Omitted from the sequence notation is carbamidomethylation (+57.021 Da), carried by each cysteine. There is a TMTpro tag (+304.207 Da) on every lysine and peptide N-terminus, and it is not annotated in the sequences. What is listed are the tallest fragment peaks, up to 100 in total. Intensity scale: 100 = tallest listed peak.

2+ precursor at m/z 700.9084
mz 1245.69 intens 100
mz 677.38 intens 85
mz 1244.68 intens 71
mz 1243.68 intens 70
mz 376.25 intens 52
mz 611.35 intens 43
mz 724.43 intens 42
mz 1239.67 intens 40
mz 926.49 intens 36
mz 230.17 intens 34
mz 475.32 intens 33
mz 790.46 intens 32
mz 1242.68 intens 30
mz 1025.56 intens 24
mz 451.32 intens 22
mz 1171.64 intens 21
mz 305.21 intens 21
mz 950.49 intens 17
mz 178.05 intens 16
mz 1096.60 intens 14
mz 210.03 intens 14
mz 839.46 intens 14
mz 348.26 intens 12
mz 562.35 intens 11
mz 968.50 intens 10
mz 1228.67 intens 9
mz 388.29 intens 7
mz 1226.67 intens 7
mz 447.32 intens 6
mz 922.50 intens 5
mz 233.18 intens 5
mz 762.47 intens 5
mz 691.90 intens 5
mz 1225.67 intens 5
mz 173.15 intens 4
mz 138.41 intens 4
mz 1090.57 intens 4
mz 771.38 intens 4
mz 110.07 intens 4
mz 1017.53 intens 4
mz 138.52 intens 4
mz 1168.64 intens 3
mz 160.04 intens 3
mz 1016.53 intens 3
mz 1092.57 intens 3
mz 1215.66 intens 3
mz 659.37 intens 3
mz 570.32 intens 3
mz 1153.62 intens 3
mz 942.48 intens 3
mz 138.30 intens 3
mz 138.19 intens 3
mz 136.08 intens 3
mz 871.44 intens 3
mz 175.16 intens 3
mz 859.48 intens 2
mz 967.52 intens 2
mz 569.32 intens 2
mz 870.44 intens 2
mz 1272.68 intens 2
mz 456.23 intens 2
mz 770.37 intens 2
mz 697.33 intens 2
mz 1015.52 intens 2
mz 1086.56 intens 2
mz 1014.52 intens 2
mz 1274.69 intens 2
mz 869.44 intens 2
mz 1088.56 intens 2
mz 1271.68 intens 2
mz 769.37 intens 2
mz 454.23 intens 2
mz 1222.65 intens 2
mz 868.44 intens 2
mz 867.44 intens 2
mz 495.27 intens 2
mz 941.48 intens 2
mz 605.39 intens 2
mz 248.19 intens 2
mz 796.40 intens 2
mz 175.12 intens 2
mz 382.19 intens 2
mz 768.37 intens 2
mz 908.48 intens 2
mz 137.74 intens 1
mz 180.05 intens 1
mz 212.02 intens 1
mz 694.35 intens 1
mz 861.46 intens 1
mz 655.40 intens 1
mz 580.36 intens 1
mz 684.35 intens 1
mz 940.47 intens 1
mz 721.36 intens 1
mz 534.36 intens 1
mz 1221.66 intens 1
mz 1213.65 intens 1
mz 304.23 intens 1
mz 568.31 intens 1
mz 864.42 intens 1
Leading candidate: AVSDICK
Estimated confidence: 99%
Formula: C48[13C]14H107N11[15N]4O18S
Precursor error: +2.3 ppm
Share of listed intensity explained: 44%
Bond coverage: 6 of 6
Protein match: Fermitin family homolog 2 (Fermt2, Q8CIB5)
Fragment annotation:
* 677.38 = b4
* 376.25 = b1
* 611.35 = y2
* 724.43 = y3
* 926.49 = y5
* 475.32 = b2
* 790.46 = b5
* 1025.56 = y6
* 451.32 = y1
* 305.21 = tag ion
* 950.49 = b6
* 839.46 = y4
* 348.26 = a1
* 562.35 = b3
* 447.32 = a2
* 922.50 = a6
* 762.47 = a5
* 691.90 = precursor-H2O^2
* 659.37 = b4-H2O
* 908.48 = y5-H2O
* 534.36 = a3

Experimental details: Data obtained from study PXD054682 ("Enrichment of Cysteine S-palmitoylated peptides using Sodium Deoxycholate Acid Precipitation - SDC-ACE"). Organisms in this study: Acyrthosiphon pisum and Mus musculus. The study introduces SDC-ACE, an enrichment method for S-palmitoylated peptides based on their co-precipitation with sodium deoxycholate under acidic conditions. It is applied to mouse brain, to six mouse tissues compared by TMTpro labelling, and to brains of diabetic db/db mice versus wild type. Sample conditions: material: tissue membrane protein fraction (pooled TMT mix of six tissues); tmt channels: kidney, heart, brain, liver, brown adipose tissue, white adipose tissue (2 replicates each), tissue mixture; extract: SDC-ACE enriched de-palmitoylated peptides; method: TMTpro labelling, high pH RP fractionation, Orbitrap Exploris 480, HCD; fraction: high pH fraction 05. Peptides were produced with trypsin as the protease. Spectra were acquired by HCD fragmentation.